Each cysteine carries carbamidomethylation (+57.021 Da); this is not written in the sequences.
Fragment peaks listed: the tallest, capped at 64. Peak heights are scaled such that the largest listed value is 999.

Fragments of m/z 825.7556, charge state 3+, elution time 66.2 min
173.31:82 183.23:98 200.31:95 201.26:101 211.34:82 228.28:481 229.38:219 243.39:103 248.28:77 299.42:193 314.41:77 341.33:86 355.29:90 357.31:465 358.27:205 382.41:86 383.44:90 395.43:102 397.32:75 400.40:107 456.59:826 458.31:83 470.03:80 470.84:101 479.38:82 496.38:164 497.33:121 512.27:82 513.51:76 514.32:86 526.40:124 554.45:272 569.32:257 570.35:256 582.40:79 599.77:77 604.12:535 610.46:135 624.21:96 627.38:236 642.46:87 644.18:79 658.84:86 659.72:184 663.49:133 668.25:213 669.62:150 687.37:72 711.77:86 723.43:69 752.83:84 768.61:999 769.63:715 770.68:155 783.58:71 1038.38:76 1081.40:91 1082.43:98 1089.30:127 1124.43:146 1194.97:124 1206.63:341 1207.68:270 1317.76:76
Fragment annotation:
y2 +TK	248.28
y3 +F	395.43
y4 +M	526.40
y5 +H	663.49
y10	1206.63
y10++	604.12
y11++ +Q	668.25
y18++	1038.38
y20++ +AT	1124.43
b2 +LN	228.28
b3 +A	299.42
b4 +T	400.40
b5 +N	514.32
b6 +I	627.38
b6++	314.41
y11-NH3	1317.76
b4-H2O	382.41
b5-H2O	496.38
b6-NH3	610.46
a2	200.31
y10 13C	1207.68
Candidates:
  LNATNIELATVQPGQNFHMFTK as its M+1 isotope (prob. 0.30)
  LNATNIELATVQPGQN[Deamidated]FHMFTK (prob. 0.25)
  LNATNIELATVQ[Deamidated]PGQNFHMFTK (prob. 0.15)
  LNATNIELATVQPGQ[Deamidated]NFHMFTK (prob. 0.15)
Protein match: Proteasome subunit alpha type-5 (Psma5, Q9Z2U1); Residues: 210-231; Species: Mus musculus; Neutral mass: 2474.245 Da (M+1 peak)

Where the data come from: Sample source (organism): Mus musculus. Experimental condition: material: retina; genotype: RhoP23H/WT heterozygous; health: retinitis pigmentosa model (autosomal dominant). Enzyme used for proteolysis: trypsin. Fragment spectra were generated by HCD and measured on Orbitrap Fusion Lumos. Fragment masses are of low resolution, good to about 0.5 m/z.